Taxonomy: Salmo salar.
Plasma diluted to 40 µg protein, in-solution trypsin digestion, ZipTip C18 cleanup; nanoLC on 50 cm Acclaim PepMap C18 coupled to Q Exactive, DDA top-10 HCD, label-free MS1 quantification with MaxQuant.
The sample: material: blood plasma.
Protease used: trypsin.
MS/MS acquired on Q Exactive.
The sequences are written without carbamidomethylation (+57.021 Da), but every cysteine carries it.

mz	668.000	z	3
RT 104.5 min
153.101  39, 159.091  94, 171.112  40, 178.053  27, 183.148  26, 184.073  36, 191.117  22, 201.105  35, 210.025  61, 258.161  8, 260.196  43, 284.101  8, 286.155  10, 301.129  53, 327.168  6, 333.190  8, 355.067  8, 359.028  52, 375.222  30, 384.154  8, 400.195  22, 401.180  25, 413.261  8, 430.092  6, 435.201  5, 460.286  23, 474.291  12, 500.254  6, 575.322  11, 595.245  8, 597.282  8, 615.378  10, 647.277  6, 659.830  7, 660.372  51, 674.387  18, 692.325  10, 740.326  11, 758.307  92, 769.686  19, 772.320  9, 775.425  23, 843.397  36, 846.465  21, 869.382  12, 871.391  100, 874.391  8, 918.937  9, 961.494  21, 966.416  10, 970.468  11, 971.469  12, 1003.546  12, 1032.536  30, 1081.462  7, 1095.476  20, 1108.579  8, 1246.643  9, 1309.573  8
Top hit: YHVGADDLVADSVWVDIK
Posterior probability: 99%
Also possible: none
Monoisotopic mass: 2000.9844 Da | Matched intensity: 53% | Bonds covered: 11 of 17 | Neutral mass: 2000.978 Da | Cleavage: one end was not made by the enzyme | Residues the ladder does not order: Y1-H2, G4-D7, S12-V13, I17-K18
Assigned peaks: {"260.196": "y2", "375.222": "y3", "474.291": "y4", "660.372": "y5", "846.465": "y7", "961.494": "y8", "1032.536": "y9", "301.129": "b2", "400.195": "b3", "758.307": "b7", "871.391": "b8", "970.468": "b9", "843.397": "a8", "171.112": "internal VA", "258.161": "internal VW-CO", "286.155": "internal VW", "401.180": "internal WVD", "159.091": "immonium W", "971.469": "b9 M+1"}